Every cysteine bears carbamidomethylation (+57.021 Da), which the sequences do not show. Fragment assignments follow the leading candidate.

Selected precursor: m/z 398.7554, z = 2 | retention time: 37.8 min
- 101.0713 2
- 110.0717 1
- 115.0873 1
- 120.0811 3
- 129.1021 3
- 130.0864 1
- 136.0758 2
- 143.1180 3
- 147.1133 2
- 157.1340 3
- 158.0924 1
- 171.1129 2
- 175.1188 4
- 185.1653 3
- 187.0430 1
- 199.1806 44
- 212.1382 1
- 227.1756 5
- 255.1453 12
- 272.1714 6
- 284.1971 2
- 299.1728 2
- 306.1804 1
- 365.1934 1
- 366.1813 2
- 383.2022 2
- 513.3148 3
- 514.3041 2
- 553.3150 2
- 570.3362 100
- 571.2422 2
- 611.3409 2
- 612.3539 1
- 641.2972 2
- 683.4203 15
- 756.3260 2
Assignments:
175.1188	y1
272.1714	y2
513.3148	y4
570.3362	y5
683.4203	y6
227.1756	b2
284.1971	b3
158.0924	y1-NH3
255.1453	y2-NH3
383.2022	y3-NH3
553.3150	y5-NH3
199.1806	a2
143.1180	internal IG-CO
171.1129	internal IG
299.1728	internal GIQ
101.0713	Q immonium
Top hit: LIGIQPR
ID confidence: 0.98
Modified residues: none
Calculated mass: 795.4967 Da
Precursor mass error: -0.5 ppm
Share of listed intensity explained: 85%
Cleavages seen: 5 of 6
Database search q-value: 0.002

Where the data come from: Proteins were proteolysed with trypsin. How were the spectra acquired? On Q Exactive, using HCD.